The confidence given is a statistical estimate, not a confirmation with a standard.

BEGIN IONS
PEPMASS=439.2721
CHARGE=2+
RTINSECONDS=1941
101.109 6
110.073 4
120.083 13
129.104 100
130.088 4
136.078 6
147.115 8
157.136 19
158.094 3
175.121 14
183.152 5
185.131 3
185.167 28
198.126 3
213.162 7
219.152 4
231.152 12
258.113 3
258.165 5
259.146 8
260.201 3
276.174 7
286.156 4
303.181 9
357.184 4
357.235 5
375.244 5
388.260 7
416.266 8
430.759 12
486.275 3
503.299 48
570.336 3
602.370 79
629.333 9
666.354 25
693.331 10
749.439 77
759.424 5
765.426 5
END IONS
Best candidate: KFVSLGAR
Estimated confidence: 99%
PTMs: none
Molecular formula: C40H68N12O10
Monoisotopic mass: 876.5181 Da
Mass error: +13.1 ppm
Intensity explained: 52%
Cleavages seen: 6 of 7
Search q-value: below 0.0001
Residues the ladder does not order: G6-A7
Fragment assignments: y1 175.121, y3 303.181, y4 416.266, y5 503.299, y6 602.370, y7 749.439, b2 276.174, b3 375.244, y1-NH3 158.094, y3-NH3 286.156, y5-NH3 486.275, b2-H2O 258.165, b2-NH3 259.146, b3-H2O 357.235, a1 101.109, prec-NH3 2+ 430.759, imm(F) 120.083

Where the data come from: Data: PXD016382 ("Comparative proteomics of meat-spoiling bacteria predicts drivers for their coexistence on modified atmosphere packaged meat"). The sample: material: bacterial cells; medium: meat simulation medium; time: exponential growth phase. Cleaved with trypsin. The measurements used Q Exactive HF-X as the mass spectrometer and HCD for fragmentation.